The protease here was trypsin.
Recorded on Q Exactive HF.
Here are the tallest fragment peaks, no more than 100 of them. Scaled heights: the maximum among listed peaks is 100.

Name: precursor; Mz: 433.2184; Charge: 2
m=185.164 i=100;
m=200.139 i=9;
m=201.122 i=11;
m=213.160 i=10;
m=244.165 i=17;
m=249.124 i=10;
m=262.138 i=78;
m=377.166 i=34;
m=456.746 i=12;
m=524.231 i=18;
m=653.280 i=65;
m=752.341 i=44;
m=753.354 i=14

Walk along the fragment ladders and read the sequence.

The neutral mass calculated from the precursor m/z 433.2184 and charge 2+ is 864.422 Da.

y ions in order from the C-terminus, measured from water plus a proton (19.018):
y2 262.138: +243.120 = a gap that fits D + K, or G + W, or R + S (order open)
y3 377.166: +115.028 = D
y4 524.231: +147.065 = F
y5 653.280: +129.049 = E
y6 752.341: +99.061 = V
From the final y ion to the full peptide (MH+): 113.09 = L/I

Combined: LVEFD(243.120 Da). These steps give only the mass of each gap. L stands for leucine or isoleucine, which have the same mass.

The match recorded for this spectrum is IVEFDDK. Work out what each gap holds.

Gap 243.120 -> DK (243.122)
The whole peptide comes to 864.423 Da, against 864.422 measured.

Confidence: 99%
Ions assigned:
a2 185.164
b2 213.160
y2 262.138
y3 377.166
y4 524.231
y5 653.280
y6 752.341